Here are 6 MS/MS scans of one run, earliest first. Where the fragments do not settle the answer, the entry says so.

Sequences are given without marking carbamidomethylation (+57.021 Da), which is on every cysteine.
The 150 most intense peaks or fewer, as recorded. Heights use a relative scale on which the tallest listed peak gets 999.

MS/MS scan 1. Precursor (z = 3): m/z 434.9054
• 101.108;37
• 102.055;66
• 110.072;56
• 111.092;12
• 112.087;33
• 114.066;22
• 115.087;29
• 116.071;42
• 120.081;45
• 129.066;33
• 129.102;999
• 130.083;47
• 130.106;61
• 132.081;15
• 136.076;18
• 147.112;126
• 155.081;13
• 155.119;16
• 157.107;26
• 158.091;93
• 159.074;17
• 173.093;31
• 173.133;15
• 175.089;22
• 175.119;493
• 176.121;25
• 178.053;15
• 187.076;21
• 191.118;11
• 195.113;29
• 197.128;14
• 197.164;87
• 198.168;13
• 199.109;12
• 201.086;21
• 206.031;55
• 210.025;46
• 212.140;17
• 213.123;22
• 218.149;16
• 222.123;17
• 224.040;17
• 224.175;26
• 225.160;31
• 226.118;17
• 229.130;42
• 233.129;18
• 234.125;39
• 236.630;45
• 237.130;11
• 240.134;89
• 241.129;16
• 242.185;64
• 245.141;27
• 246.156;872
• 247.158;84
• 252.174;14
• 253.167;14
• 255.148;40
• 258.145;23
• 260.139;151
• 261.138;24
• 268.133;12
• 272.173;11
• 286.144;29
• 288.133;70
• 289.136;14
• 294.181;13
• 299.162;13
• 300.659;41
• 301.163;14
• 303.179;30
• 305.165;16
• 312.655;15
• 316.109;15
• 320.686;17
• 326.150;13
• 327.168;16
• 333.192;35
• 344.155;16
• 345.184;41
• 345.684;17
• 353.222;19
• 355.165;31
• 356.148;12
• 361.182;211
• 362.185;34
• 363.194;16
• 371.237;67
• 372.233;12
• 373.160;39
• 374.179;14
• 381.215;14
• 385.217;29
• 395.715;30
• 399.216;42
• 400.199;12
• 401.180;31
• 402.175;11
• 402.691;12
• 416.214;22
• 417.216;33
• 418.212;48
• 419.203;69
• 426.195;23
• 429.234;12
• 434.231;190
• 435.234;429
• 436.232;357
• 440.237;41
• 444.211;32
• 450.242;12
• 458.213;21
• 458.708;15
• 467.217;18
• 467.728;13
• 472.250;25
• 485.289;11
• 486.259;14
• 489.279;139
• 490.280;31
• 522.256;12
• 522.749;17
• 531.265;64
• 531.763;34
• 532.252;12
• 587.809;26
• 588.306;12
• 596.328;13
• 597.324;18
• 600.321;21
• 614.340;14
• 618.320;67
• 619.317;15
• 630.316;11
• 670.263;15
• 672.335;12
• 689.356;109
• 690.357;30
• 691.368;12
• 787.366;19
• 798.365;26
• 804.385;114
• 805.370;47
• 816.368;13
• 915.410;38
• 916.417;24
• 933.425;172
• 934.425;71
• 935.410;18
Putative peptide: KIKEIQ[Deamidated]NTGDR
P(correct): 50%
Competing matches: KIKEIQN[Deamidated]TGDR [45%]
The doubt is over which residue is modified.
Observed mass: 1301.694 Da
Explained peaks (top candidate):
101.108,a1+
102.055,immonium E
112.087,immonium R-NH3
157.107,y1-H2O+
158.091,y1-NH3+
175.119,y1+
176.121,y1+ M+1
224.175,b2-H2O+
225.160,b2-NH3+
242.185,b2+
402.691,y7++
429.234,parent-NH3+++
458.213,y8-H2O++
458.708,y8-NH3++
467.217,y8++
522.256,y9-H2O++
522.749,y9-NH3++
531.265,y9++
531.763,y9++ M+1
587.809,y10++
588.306,y10++ M+1
787.366,y7-NH3+
804.385,y7+
915.410,y8-H2O+
916.417,y8-H2O+ M+1
933.425,y8+
934.425,y8+ M+1

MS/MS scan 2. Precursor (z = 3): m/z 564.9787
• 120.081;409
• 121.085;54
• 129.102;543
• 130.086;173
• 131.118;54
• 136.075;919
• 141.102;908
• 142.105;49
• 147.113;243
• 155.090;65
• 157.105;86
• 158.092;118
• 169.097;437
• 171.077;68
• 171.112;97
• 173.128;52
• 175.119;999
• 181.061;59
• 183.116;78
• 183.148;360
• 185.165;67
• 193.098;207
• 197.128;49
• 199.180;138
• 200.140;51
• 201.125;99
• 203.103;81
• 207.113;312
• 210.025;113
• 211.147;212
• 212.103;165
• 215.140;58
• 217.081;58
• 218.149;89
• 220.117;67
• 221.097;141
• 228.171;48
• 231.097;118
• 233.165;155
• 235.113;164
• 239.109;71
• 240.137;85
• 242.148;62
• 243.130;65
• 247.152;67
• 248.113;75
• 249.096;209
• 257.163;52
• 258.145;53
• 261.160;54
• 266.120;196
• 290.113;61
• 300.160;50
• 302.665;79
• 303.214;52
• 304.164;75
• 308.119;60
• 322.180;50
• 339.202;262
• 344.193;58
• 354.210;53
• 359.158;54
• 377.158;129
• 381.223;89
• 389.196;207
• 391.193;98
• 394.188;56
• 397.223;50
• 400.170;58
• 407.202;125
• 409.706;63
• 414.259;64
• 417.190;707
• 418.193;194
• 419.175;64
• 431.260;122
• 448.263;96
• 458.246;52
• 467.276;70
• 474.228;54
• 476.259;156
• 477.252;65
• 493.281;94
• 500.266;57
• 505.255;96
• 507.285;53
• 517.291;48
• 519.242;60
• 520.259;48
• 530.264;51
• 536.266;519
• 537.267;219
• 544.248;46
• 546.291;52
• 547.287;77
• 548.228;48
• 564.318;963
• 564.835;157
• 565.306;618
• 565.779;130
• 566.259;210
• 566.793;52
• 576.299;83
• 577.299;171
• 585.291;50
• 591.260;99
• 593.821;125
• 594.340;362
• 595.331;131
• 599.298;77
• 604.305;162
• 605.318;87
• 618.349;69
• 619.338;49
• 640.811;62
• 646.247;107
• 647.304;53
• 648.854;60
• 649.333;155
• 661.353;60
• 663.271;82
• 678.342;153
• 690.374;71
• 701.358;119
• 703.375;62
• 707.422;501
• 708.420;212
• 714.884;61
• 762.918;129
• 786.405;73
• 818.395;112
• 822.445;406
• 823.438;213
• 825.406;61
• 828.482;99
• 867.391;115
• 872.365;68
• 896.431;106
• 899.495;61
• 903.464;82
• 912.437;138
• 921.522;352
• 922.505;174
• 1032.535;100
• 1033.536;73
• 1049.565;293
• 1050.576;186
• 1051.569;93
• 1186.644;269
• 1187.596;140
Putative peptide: PAPLQHQVDIYQKR
P(correct): 99%
Mods: none | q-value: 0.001 | Observed mass: 1691.914 Da | Specificity: one end was not made by the enzyme | Order taken from the database: P1-A2, P3-Q5, Y11-Q12
Explained peaks:
136.075,immonium Y
141.102,a2+
142.105,a2+ M+1
158.092,y1-NH3+
169.097,b2+
175.119,y1+
303.214,y2+
339.202,internal PLQ
354.210,y5++
476.259,internal PLQH
507.285,b5+
593.821,y9++
594.340,y4+
648.854,y10-H2O++
649.333,y10-NH3++
707.422,y5+
708.420,y5+ M+1
762.918,y12++
822.445,y6+
921.522,y7+
1032.535,y8-NH3+
1033.536,y8-NH3+ M+1
1049.565,y8+
1050.576,y8+ M+1
1186.644,y9+

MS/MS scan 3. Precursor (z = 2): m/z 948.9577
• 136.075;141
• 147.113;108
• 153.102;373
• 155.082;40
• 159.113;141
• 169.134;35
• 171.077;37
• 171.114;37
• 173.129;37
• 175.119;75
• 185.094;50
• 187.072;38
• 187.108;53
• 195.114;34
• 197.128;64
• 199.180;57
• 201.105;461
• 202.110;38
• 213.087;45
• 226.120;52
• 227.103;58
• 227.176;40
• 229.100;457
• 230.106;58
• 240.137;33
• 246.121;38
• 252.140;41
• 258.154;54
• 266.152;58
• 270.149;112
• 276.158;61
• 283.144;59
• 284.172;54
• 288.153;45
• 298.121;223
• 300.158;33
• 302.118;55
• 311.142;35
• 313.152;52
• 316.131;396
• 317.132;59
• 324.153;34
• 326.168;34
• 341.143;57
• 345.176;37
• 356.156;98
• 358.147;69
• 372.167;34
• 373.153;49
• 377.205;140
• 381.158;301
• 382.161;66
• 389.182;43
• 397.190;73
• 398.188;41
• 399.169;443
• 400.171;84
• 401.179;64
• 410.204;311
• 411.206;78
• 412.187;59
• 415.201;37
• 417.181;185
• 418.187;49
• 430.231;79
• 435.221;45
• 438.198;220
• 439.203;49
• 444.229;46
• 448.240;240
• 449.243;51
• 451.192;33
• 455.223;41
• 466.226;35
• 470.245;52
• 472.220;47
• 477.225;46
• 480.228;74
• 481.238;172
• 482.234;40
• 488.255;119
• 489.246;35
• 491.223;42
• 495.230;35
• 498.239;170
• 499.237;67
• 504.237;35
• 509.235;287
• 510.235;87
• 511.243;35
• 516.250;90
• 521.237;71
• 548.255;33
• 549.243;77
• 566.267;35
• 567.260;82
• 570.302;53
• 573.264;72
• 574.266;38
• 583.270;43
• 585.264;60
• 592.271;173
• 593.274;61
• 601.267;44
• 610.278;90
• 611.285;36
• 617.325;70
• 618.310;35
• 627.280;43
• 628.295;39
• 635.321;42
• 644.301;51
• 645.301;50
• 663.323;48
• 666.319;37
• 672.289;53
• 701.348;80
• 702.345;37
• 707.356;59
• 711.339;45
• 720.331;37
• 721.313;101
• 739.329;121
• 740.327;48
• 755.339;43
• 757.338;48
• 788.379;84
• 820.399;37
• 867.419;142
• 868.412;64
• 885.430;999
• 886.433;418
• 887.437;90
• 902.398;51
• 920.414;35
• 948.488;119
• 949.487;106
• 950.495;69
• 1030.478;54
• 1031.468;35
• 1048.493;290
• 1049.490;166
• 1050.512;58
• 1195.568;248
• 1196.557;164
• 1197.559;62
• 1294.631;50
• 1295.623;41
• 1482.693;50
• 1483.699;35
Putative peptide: SVPMSTVFYPSD[Dehydrated]GVATEK
P(correct): 75%
Competing matches: SVPMTSVFYPSD[Dehydrated]GVATEK [5%]; another sequence or form [20%]
The order of two neighbouring residues is in doubt.
Observed mass: 1895.901 Da
Explained peaks (top candidate):
136.075,immonium Y
147.113,y1+
159.113,a2+
187.108,b2+
266.152,b3-H2O+
276.158,y2+
288.153,internal STV
298.121,internal PMS-H2O
316.131,internal PMS
317.132,internal PMS M+1
341.143,internal SD[Dehydrated]GV
377.205,y3+
397.190,b4-H2O+
415.201,b4+
417.181,internal PMST
418.187,internal PMST M+1
430.231,y4-H2O+
435.221,internal STVF
438.198,internal PSD[Dehydrated]GV
439.203,internal PSD[Dehydrated]GV M+1
448.240,y4+
449.243,y4+ M+1
509.235,internal PSD[Dehydrated]GVA
510.235,internal PSD[Dehydrated]GVA M+1
511.243,internal PSD[Dehydrated]GVA M+2
516.250,internal PMSTV
585.264,b6-H2O+
701.348,y7+
702.345,y7+ M+1
788.379,y8+
867.419,y9-H2O+
885.430,y9+
886.433,y9+ M+1
887.437,y9+ M+2
1030.478,y10-H2O+
1031.468,y10-NH3+
1048.493,y10+
1049.490,y10+ M+1
1195.568,y11+
1294.631,y12+

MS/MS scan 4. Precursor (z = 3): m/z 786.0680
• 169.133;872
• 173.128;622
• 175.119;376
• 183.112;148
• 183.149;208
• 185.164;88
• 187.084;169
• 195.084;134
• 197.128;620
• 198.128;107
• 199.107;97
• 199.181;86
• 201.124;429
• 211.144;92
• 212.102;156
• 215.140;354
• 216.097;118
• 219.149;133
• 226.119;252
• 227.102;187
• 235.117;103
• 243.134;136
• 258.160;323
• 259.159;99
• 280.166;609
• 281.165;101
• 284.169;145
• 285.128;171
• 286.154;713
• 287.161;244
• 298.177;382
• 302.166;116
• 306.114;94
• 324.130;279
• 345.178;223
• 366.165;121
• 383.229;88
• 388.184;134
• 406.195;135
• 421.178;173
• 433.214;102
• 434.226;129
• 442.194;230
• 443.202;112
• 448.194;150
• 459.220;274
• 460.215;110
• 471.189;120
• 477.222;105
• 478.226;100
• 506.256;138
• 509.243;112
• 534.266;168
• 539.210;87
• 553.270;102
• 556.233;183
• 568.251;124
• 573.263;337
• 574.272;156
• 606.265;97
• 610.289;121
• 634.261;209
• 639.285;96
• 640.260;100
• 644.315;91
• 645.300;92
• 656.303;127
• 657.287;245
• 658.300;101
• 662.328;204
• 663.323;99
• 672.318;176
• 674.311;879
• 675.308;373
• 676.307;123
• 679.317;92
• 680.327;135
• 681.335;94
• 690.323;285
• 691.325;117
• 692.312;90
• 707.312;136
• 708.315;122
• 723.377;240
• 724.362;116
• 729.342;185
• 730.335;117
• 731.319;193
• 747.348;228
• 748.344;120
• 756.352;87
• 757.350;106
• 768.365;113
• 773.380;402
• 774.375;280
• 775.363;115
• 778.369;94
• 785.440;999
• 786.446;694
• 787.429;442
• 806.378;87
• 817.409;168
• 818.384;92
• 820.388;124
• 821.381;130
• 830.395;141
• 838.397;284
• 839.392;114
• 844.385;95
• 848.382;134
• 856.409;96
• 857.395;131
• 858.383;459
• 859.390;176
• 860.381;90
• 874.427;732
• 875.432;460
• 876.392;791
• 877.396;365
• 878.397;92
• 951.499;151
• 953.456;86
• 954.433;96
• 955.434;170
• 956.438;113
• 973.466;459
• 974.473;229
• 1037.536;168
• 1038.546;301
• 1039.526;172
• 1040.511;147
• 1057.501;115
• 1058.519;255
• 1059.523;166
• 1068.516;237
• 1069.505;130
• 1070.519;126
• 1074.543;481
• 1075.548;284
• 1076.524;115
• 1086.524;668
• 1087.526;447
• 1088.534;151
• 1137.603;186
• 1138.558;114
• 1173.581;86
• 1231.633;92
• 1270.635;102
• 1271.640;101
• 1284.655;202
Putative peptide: EIYFHGEPIPVTVTVTNNTD[Dehydrated]K
P(correct): 80%
Competing matches: EIYFHGEPIPVTVTVTNNT[Dehydrated]DK [10%]
The doubt is over which residue is modified.
Observed mass: 2355.182 Da
Explained peaks (top candidate):
215.140,a2+
226.119,y2-H2O+
227.102,y2-NH3+
243.134,b2+
280.166,internal PVT-H2O
298.177,internal PVT
324.130,internal HGE
345.178,y3+
388.184,b3-H2O+
406.195,b3+
442.194,y4-NH3+
459.220,y4+
553.270,b4+
556.233,y5-NH3+
573.263,y5+
574.272,y5+ M+1
656.303,y6-H2O+
657.287,y6-NH3+
662.328,a5+
672.318,b5-H2O+
674.311,y6+
675.308,y6+ M+1
676.307,y6+ M+2
690.323,b5+
691.325,b5+ M+1
729.342,b6-H2O+
747.348,b6+
756.352,y7-NH3+
773.380,y7+
856.409,y8-H2O+
857.395,y8-NH3+
858.383,b7-H2O+
859.390,b7-H2O+ M+1
874.427,y8+
875.432,y8+ M+1
876.392,b7+
877.396,b7+ M+1
878.397,b7+ M+2
955.434,b8-H2O+
956.438,b8-H2O+ M+1
1068.516,b9-H2O+
1074.543,y10+
1075.548,y10+ M+1
1086.524,b9+
1087.526,b9+ M+1
1088.534,b9+ M+2

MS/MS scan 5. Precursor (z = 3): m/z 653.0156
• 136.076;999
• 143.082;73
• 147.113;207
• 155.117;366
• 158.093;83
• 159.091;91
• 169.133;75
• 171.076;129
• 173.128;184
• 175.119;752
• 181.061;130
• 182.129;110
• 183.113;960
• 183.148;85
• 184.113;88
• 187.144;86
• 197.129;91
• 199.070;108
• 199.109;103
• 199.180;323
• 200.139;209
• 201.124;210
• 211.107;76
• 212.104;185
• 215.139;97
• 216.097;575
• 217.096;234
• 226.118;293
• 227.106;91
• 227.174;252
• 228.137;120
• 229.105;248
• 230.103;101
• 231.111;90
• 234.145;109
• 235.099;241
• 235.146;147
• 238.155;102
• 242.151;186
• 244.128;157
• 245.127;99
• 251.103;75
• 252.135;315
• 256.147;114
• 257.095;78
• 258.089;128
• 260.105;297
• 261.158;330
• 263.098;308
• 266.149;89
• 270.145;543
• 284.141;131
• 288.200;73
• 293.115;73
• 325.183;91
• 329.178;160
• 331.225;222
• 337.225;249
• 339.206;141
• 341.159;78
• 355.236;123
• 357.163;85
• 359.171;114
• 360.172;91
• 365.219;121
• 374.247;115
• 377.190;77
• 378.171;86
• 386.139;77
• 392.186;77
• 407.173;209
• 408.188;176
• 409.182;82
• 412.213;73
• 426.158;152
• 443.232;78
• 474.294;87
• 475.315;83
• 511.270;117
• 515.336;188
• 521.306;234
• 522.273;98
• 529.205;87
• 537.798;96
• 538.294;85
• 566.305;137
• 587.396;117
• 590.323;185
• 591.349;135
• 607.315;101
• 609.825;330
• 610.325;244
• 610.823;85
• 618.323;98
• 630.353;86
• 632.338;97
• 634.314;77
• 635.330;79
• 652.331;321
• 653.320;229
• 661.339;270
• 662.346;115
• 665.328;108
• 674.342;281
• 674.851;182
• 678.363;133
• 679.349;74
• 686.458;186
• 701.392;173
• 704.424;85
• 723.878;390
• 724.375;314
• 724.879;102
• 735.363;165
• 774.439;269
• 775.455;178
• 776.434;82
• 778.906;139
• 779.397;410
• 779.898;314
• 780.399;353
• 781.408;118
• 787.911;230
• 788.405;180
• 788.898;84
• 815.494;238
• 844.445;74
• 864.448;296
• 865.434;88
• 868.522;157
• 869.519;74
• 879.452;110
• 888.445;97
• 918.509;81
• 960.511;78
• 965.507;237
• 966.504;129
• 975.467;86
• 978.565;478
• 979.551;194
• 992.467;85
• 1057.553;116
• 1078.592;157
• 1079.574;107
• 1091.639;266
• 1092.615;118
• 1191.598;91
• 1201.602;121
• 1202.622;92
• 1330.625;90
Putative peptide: [Delta:H(2)C(2)]-VGSIQVESGPWLAFERR
P(correct): 90%
Mods: an acetaldehyde adduct on the N-terminus | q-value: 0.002 | Observed mass: 1956.025 Da | Order taken from the database: V1-G2, P10-L12, A13-E15
Explained peaks:
155.117,a2+
158.093,y1-NH3+
159.091,immonium W
175.119,y1+
183.113,b2+
242.151,a3+
252.135,b3-H2O+
270.145,b3+
331.225,y2+
341.159,internal GPW
365.219,b4-H2O+
443.232,y3-NH3+
537.798,y8++
566.305,y9++
609.825,y10++
610.325,y10++ M+1
610.823,y10++ M+2
661.339,y5-NH3+
662.346,y5-NH3+ M+1
665.328,y11-H2O++
674.342,y11++
678.363,y5+
723.878,y12++
724.375,y12++ M+1
724.879,y12++ M+2
774.439,y6-NH3+
778.906,y13-H2O++
779.397,y13-NH3++
779.898,y13-NH3++ M+1
780.399,y13-NH3++ M+2
787.911,y13++
788.405,y13++ M+1
844.445,y14++
865.434,b9-H2O+
879.452,y15-NH3++
960.511,y7-NH3+
1057.553,y8-NH3+
1201.602,y10-NH3+

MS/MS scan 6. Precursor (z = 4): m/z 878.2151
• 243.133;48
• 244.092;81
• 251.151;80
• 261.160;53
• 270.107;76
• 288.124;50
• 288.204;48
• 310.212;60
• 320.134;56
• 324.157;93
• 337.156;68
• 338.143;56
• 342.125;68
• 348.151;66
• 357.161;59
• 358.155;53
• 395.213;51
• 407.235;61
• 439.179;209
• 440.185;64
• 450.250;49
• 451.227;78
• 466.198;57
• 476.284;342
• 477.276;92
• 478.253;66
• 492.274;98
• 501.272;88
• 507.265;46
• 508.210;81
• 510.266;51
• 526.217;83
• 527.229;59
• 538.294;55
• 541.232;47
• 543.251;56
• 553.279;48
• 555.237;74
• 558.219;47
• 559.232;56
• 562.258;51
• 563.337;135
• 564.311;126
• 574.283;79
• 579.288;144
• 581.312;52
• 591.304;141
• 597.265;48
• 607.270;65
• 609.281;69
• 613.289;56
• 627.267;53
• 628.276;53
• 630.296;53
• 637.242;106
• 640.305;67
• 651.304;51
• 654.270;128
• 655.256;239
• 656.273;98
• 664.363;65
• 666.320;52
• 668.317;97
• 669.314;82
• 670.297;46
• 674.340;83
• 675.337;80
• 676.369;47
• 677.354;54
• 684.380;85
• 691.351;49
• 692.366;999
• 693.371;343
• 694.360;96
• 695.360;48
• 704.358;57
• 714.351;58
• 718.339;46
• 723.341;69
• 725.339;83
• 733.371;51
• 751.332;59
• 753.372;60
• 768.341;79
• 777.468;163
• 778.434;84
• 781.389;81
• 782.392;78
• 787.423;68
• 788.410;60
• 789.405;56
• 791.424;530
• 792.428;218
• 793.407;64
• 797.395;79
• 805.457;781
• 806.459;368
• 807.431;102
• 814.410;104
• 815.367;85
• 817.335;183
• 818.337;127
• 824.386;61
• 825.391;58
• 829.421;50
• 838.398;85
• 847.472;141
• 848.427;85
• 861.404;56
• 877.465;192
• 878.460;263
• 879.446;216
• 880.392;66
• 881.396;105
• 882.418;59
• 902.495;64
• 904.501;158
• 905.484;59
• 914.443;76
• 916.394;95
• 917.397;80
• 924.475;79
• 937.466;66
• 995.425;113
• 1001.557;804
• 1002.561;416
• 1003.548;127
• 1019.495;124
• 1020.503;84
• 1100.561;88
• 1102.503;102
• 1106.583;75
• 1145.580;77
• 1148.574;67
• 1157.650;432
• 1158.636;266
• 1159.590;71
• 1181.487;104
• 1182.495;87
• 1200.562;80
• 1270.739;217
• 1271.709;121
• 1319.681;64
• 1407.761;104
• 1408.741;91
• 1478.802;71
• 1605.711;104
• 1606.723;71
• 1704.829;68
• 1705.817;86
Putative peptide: LIQ[Deamidated]HAQIPPEDSEIITNMAHLGVPIVTDSTLR
P(correct): 65%
Competing matches: LIQHAQ[Deamidated]IPPEDSEIITNMAHLGVPIVTDSTLR [15%]; another sequence or form [20%]
The doubt is over which residue is modified.
Observed mass: 3508.831 Da
Explained peaks (top candidate):
288.204,y2+
310.212,internal VPI
324.157,internal PPE
338.143,internal Q[Deamidated]HA
407.235,internal HLGV
439.179,internal PPED
440.185,internal PPED M+1
451.227,internal IQ[Deamidated]HA
476.284,y4+
492.274,y9-H2O++
564.311,b5+
574.283,y5-NH3+
591.304,y5+
655.256,internal PPEDSE
674.340,y6-H2O+
684.380,y19+++
692.366,b6+
693.371,b6+ M+1
789.405,y29++++
791.424,y7+
792.428,y7+ M+1
805.457,b7+
806.459,b7+ M+1
902.495,b8+
904.501,y8+
1001.557,y9+
1002.561,y9+ M+1
1157.650,y11+
1270.739,y12+
1478.802,y14+

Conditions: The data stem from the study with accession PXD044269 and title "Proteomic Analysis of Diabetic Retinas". Sample source (organism): Mus musculus. Digestion: trypsin. Fragmentation: HCD; instrument: LTQ Orbitrap Velos.